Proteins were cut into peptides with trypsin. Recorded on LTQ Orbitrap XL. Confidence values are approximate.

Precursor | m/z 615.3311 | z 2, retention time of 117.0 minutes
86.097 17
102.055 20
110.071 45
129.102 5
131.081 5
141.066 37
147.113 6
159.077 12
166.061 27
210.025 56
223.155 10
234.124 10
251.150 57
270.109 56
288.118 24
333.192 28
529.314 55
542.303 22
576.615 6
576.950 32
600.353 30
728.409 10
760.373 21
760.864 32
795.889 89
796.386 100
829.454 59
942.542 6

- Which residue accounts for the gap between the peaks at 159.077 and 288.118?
  Taking the difference yields 129.041, in agreement with glutamate (E), residue mass 129.043.

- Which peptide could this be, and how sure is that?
  GTELTQAPVWK
Certainty: confident, 99%

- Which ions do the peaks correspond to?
  86.10 (Imm-L/I); 102.06 (Imm-E); 129.10 (y_1-H2O+); 131.08 (a_2+); 141.07 (b_2-H2O+); 147.11 (y_1+); 159.08 (b_2+); 270.11 (b_3-H2O+); 288.12 (b_3+); 333.19 (y_2+); 529.31 (y_4+); 600.35 (y_5+); 728.41 (y_6+); 829.45 (y_7+); 942.54 (y_8+)

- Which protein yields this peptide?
  serine-type D-Ala-D-Ala carboxypeptidase (dacA, Q88DM2), residues 285 to 295.

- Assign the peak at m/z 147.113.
  m/z 147.113 is labelled y_1+, which refers to the last residue (K), charge 1+.

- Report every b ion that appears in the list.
  b2 and b3.

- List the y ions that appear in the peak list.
  y1, y2, y4, y5, y6, y7 and y8.